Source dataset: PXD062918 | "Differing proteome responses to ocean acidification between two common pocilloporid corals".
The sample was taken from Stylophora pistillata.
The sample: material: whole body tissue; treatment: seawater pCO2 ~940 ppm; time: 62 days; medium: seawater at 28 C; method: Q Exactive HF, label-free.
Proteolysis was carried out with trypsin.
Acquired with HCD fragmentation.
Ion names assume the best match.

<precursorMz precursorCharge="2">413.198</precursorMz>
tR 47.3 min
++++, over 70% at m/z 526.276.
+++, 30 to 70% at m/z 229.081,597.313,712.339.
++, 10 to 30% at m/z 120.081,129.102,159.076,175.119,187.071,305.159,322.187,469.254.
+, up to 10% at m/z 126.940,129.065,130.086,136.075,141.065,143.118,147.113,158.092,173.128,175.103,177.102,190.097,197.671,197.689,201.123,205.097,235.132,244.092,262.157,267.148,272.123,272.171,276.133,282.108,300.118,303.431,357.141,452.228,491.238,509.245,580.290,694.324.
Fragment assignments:
| m/z | ion |
|---|---|
| 120.081 | Imm-F |
| 129.065 | internal AG |
| 158.092 | y1-NH3 |
| 159.076 | internal DA-CO |
| 175.119 | y1 |
| 177.102 | internal GF-CO |
| 187.071 | internal DA |
| 205.097 | internal GF |
| 229.081 | b2 |
| 244.092 | internal DAG |
| 272.123 | a3 |
| 276.133 | internal AGF |
| 282.108 | b3-H2O |
| 300.118 | b3 |
| 305.159 | y2-NH3 |
| 322.187 | y2 |
| 357.141 | b4 |
| 452.228 | y3-NH3 |
| 469.254 | y3 |
| 509.245 | y4-NH3 |
| 526.276 | y4 |
| 580.290 | y5-NH3 |
| 597.313 | y5 |
| 694.324 | y6-H2O |
| 712.339 | y6 |
First choice: [Acetyl]-ADAGFFR
Estimated confidence: 99%
Modifications: acetylation on the N-terminus | Formula: C38H52N10O11 | Theoretical neutral mass: 824.3817 Da | Intensity explained: 88% | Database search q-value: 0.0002 | Source protein: Serine/arginine repetitive matrix protein 1 (SRRM1, A0A2B4SWK8) | Location: 2-8 | Order not fixed by the main ion series: none